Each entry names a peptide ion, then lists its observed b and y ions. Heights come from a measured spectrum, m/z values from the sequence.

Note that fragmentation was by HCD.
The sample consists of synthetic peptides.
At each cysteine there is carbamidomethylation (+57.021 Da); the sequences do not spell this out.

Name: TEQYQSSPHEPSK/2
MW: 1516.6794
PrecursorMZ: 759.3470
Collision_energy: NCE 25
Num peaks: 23
147.113 4 y1
231.098 22 b2
234.145 2 y2
331.198 100 y3
359.156 41 b3
460.240 13 y4
522.219 22 b4
580.273 5 y10 2+
597.299 6 y5
644.302 67 y11 2+
650.278 15 b5
694.352 50 y6
708.823 7 y12 2+
737.310 9 b6
781.384 31 y7
824.342 6 b7
868.416 58 y8
996.474 41 y9
1058.454 15 b9
1159.538 62 y10
1187.496 73 b10
1287.596 15 y11
1371.581 2 b12

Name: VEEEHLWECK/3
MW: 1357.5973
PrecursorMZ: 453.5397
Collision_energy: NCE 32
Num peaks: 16
147.113 42 y1
229.118 20 b2
307.143 100 y2
368.178 2 y5 2+
436.186 23 y3
436.708 45 y6 2+
501.229 13 y7 2+
565.750 17 y8 2+
622.265 81 y4
624.262 7 b5
630.272 40 y9 2+
735.349 46 y5
737.346 4 b6
872.408 19 y6
1001.451 7 y7
1130.494 3 y8

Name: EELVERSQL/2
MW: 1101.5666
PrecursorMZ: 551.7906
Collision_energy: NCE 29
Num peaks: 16
132.102 11 y1
259.092 41 b2
260.160 2 y2
347.193 2 y3
366.206 5 y6 2+
372.177 14 b3
422.748 5 y7 2+
471.245 1 b4
503.294 20 y4
632.336 100 y5
731.405 78 y6
756.389 3 b6
843.421 3 b7
844.489 63 y7
971.479 6 b8
973.531 3 y8

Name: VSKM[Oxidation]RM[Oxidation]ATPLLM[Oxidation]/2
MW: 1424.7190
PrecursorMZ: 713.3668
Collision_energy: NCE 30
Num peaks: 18
166.053 62 y1
187.108 6 b2
279.137 81 y2
315.203 2 b3
392.221 4 y3
469.233 10 b8 2+
489.274 100 y4
517.760 9 b9 2+
574.302 58 b10 2+
590.322 12 y5
618.339 3 b5
620.317 9 y10 2+
630.844 62 b11 2+
663.833 7 y11 2+
836.412 7 b7
937.459 50 b8
1147.596 31 b10
1260.680 14 b11

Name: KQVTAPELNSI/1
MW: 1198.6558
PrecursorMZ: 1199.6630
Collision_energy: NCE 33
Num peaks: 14
219.134 3 y2
257.161 4 b2
333.177 7 y3
356.229 16 b3
446.261 8 y4
457.277 8 b4
528.314 70 b5
672.356 100 y6
743.393 20 y7
754.409 16 b7
867.493 18 b8
943.509 6 y9
981.536 9 b9
1068.568 5 b10

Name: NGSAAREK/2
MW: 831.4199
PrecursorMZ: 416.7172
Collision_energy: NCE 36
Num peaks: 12
147.113 17 y1
172.072 30 b2
252.150 5 y4 2+
259.104 6 b3
287.669 16 y5 2+
331.185 23 y6 2+
359.696 16 y7 2+
432.257 21 y3
503.294 68 y4
574.331 100 y5
661.363 65 y6
718.384 73 y7

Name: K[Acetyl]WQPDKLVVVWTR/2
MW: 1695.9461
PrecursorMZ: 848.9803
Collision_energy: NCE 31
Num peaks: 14
175.119 4 y1
276.167 3 y2
357.192 39 b2
462.246 5 y3
485.251 18 b3
561.314 5 y4
606.859 4 y10 2+
660.383 6 y5
759.451 6 y6
763.928 5 y12 2+
872.535 7 y7
1000.630 6 y8
1212.710 100 y10
1340.769 21 y11

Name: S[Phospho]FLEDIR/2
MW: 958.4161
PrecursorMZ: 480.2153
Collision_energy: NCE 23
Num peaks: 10
175.119 8 y1
288.203 49 y2
315.074 8 b2
323.182 20 y5 2+
396.716 4 y6 2+
403.230 22 y3
428.158 13 b3
532.273 100 y4
645.357 88 y5
792.425 16 y6